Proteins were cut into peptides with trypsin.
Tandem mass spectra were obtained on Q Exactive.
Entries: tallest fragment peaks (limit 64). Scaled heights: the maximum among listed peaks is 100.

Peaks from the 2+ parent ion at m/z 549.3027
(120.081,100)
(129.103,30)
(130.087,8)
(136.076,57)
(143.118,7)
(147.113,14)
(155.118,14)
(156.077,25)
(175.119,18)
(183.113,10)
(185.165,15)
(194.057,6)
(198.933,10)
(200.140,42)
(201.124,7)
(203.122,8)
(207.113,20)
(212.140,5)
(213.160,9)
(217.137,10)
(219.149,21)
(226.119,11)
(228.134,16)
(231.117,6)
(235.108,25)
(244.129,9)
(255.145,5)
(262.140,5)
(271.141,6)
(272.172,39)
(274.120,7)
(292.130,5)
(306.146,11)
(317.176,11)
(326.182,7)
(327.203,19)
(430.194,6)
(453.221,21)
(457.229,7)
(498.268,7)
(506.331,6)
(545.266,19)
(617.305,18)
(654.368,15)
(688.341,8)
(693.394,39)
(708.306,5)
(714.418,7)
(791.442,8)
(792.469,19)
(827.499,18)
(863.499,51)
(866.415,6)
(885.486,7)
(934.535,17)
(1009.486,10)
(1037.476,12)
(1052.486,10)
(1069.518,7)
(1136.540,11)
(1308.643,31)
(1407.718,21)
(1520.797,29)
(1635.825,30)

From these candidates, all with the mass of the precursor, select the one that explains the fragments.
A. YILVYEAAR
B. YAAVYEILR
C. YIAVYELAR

YAAVYEILR, labeled B.

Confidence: confident, 99%
Ion assignments: 136.076 = immonium Y, 863.499 = y7+, 693.394 = y5+, 235.108 = b2+, 207.113 = a2+, 792.469 = y6+, 175.119 = y1+, 934.535 = y8+, 306.146 = b3+